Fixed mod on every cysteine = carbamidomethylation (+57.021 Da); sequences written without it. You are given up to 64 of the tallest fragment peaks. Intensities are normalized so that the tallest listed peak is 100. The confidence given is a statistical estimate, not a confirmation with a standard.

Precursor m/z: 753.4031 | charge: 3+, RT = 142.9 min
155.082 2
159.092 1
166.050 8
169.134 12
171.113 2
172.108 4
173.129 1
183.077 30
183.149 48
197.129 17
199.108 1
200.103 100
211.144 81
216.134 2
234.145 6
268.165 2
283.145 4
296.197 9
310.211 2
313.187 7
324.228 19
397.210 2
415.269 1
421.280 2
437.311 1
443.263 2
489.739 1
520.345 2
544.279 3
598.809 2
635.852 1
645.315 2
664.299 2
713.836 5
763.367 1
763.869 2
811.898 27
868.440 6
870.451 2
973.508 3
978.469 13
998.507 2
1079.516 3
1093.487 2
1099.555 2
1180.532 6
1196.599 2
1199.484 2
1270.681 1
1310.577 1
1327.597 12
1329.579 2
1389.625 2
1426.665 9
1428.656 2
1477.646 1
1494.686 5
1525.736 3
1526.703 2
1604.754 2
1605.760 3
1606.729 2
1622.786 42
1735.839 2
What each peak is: 234.145 is y(2) +SK, 397.210 is y(3) +Y, 199.108 is y(3)^2, 544.279 is y(4) +F, 978.469 is y(7) +YRD, 489.739 is y(7)^2, 1093.487 is y(8) +D, 1180.532 is y(9) +S, 1327.597 is y(10) +F, 664.299 is y(10)^2, 1426.665 is y(11) +V, 713.836 is y(11)^2, 1525.736 is y(12) +V, 763.367 is y(12)^2, 1622.786 is y(13) +P, 811.898 is y(13)^2, 868.440 is y(14)^2 +I, 973.508 is y(16)^2 +PI, 200.103 is b(2) +AQ, 313.187 is b(3) +I, 216.134 is y(2)-H2O, 1310.577 is y(10)-NH3, 1605.760 is y(13)-NH3, 183.077 is b(2)-NH3, 172.108 is a(2), 169.134 is int. PV-CO, 183.149 is int. IP-CO, 197.129 is int. PV, 211.144 is int. IP, 296.197 is int. PVV, 310.211 is int. IPV, 324.228 is int. IPI, 421.280 is int. PIIP, 437.311 is int. IPII, 443.263 is int. PVVF, 763.869 is y(12)^2+i
Proposed sequence: AQIPIIPVVFSDYRDFYSK
Posterior probability: 99%
Theoretical neutral mass: 2257.1783 Da
Mass error: +4.1 ppm
Protein match: Putative 1-acyl-sn-glycerol-3-phosphate acyltransferase acl-2 (acl-2, Q22267)
Position in protein: 195-213
Organism: Caenorhabditis elegans
Precursor neutral mass: 2257.187 Da
Order taken from the database: A1-Q2, P4-I5, Y13-D15, S18-K19

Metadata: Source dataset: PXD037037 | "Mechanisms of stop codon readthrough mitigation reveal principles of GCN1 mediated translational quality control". The study covers Caenorhabditis elegans and Homo sapiens. The digesting enzyme was trypsin. Peptides were fragmented with HCD and the spectra were recorded on Q Exactive HF.